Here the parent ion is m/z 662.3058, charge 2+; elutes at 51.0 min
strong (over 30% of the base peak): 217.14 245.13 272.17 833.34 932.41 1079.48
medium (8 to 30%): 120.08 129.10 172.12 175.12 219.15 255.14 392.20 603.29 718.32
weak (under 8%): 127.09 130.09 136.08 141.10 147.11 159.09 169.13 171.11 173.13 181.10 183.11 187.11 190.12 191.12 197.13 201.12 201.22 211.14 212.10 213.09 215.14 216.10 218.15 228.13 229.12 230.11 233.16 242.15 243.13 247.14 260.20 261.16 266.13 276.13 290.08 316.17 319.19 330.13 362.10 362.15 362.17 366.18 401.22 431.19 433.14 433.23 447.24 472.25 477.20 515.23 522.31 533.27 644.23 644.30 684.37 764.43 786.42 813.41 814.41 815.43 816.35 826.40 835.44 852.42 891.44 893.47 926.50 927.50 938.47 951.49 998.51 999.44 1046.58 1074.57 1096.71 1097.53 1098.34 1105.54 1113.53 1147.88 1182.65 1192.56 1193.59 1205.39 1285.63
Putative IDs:
1. MLFVDDMAEPR (0.99)
Mods: none
Molecular formula: C57H90N14O18S2
Theoretical neutral mass: 1322.5999 Da
Bond coverage: 10 of 10
From protein: Cell cycle and apoptosis regulator protein 2 (CCAR2, Q8N163)
Protein positions: 326-336
Taxon: Homo sapiens
Peak assignments: y1 175.12; y2 272.17; y3 401.22; y4 472.25; y5 603.29; y6 718.32; y7 833.34; y8 932.41; y9 1079.48; y10 1192.56; b2 245.13; b3 392.20; y2-17 255.14; a2 217.14; int(FV-28) 219.15; int(LF-28) 233.16; int(FV) 247.14; int(LF) 261.16; int(VDD) 330.13; int(DDM) 362.10; int(FVD) 362.17; int(DDMA) 433.14; int(FVDD) 477.20; immonium F 120.08

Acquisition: Sample source (organism): Homo sapiens. Sample conditions: clinical group: histologically normal; time: adult; material: monocytes; extract: basic reversed-phase peptide fractionation; method: basic reversed-phase fractionation, LTQ Orbitrap Elite; fraction: 13. The technique used to fragment the peptides was HCD.